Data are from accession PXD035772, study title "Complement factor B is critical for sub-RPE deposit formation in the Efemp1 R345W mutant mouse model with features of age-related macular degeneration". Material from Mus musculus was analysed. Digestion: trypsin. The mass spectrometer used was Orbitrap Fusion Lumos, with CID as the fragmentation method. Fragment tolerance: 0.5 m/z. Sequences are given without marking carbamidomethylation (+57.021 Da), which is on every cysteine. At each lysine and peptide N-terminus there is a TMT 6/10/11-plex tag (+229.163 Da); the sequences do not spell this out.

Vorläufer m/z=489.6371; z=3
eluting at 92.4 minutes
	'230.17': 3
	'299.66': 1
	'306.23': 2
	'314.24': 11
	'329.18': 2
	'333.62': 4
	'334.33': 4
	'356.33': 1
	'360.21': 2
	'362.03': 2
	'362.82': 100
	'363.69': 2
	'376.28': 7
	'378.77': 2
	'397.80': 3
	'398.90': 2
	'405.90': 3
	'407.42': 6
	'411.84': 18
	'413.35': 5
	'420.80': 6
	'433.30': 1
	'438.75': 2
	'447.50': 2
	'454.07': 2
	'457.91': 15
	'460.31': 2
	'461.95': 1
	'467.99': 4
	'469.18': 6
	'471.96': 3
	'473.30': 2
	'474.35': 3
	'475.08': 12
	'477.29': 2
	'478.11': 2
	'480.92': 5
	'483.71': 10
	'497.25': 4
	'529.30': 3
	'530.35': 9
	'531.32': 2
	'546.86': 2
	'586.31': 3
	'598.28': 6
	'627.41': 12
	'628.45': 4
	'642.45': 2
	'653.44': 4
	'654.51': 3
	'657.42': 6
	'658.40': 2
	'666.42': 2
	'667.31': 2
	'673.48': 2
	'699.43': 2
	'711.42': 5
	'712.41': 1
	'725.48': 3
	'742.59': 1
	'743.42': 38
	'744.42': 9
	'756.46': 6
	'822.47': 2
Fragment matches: y5²⁺ = 362.82; b5 = 743.42; b6-H2O²⁺ = 411.84; y4 = 627.41; y4²⁺ = 314.24; parent-H2O³⁺ = 483.71; y3 = 530.35; b5 13C = 744.42; y1 = 376.28; y6²⁺ = 413.35; y4 13C = 628.45; y3 13C = 531.32
ID: LVAETPPPGK [firm, 99%]
Precursor mass error: -1.0 ppm; Bond coverage: 5 of 9; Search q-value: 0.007; Measured neutral mass: 1465.889 Da